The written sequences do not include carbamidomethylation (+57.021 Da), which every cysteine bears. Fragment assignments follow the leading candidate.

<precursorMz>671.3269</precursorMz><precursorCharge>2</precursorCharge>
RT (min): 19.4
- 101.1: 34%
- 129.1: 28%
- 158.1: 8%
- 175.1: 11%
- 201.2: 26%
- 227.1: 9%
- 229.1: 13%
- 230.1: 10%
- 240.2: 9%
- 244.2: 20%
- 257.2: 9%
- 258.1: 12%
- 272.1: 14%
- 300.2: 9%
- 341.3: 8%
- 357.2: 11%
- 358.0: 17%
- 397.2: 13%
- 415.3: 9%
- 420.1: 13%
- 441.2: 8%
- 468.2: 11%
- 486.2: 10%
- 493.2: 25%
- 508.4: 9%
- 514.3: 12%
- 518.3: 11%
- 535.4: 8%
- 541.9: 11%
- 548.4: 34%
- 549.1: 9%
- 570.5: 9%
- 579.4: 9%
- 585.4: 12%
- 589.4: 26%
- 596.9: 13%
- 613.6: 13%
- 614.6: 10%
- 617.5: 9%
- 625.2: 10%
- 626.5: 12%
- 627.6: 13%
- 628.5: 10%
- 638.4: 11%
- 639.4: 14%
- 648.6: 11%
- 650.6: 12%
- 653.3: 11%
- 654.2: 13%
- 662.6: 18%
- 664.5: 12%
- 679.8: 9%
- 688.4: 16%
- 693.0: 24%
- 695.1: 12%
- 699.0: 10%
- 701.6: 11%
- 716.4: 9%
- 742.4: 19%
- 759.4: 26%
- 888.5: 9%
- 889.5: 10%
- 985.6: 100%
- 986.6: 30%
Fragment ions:
129.1 → y1-H2O
201.2 → a2
229.1 → b2
244.2 → y2
357.2 → b3
358.0 → y3
518.3 → y4
548.4 → y10-H2O++
589.4 → y5
654.2 → b6
662.6 → precursor-H2O++
688.4 → y6
742.4 → y7-NH3
759.4 → y7
888.5 → y8
985.6 → y9
986.6 → y9 13C
Best hit: VEQPEAVACNPK (99%)
Modified residues: only the fixed ones
Theoretical neutral mass: 1340.6395 Da
Precursor mass error: -0.2 ppm
Explained intensity: 43%
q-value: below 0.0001
Protein's organism: Toxoplasma gondii
Residues the ladder does not order: V1-E2, P11-K12

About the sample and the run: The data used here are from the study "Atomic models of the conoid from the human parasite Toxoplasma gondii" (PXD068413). Taxon: Toxoplasma gondii. Digestion: trypsin. Instrument of acquisition: Orbitrap Eclipse. The fragment scans are low resolution (about ±0.5 m/z).